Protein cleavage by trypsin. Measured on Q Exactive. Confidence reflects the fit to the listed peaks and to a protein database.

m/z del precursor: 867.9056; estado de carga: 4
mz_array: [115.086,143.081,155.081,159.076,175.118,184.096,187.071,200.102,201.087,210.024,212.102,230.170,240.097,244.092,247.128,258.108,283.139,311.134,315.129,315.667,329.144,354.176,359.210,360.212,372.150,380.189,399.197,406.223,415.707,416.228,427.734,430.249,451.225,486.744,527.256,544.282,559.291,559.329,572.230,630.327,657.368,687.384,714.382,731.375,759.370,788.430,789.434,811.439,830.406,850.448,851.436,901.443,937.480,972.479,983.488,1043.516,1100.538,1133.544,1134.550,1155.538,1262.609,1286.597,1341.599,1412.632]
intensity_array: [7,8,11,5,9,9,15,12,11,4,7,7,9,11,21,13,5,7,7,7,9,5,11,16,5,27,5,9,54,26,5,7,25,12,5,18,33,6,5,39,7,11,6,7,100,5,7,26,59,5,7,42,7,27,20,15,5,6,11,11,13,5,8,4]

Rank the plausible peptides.
(+229.16)-EAEAEAAAAGGEQEAQATAAAGEGDN(+0.98)GPGLQGPSR
Reliability: secure, 98%
Close rivals: none found

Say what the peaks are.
[(175.12, "y1"), (416.23, "y4"), (544.28, "y5"), (657.37, "y6"), (714.38, "y7"), (811.44, "y8"), (406.22, "y8(2+)"), (983.49, "y10"), (1155.54, "y12"), (1341.60, "y14"), (1412.63, "y15"), (359.21, "b1"), (430.25, "b2"), (559.29, "b3"), (630.33, "b4"), (759.37, "b5"), (830.41, "b6"), (901.44, "b7"), (972.48, "b8"), (1043.52, "b9"), (1100.54, "b10"), (1286.60, "b12"), (399.20, "y4-17"), (200.10, "y4-17(2+)"), (527.26, "y5-17"), (850.45, "y9-18"), (851.44, "y9-17"), (731.38, "a5"), (115.09, "AA-28 internal"), (143.08, "AA internal"), (155.08, "GP internal"), (159.08, "GE-28 internal"), (187.07, "GE internal"), (201.09, "AE internal"), (212.10, "GPG internal"), (240.10, "EQ-18 internal"), (244.09, "GGE internal"), (258.11, "EQ internal"), (283.14, "QGP internal"), (311.13, "QEA-18 internal"), (315.13, "GEQ internal"), (329.14, "QEA internal"), (372.15, "GGEQ internal"), (230.17, "tag ion")]

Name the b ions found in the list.
b1, b2, b3, b4, b5, b6, b7, b8, b9, b10 and b12.

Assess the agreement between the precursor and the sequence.
The deviation from the calculated m/z of 867.9042 is +1.6 ppm.

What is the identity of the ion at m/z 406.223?
m/z 406.223 is due to y8(2+), that is, the last 8 residues (PGLQGPSR), charge 2+.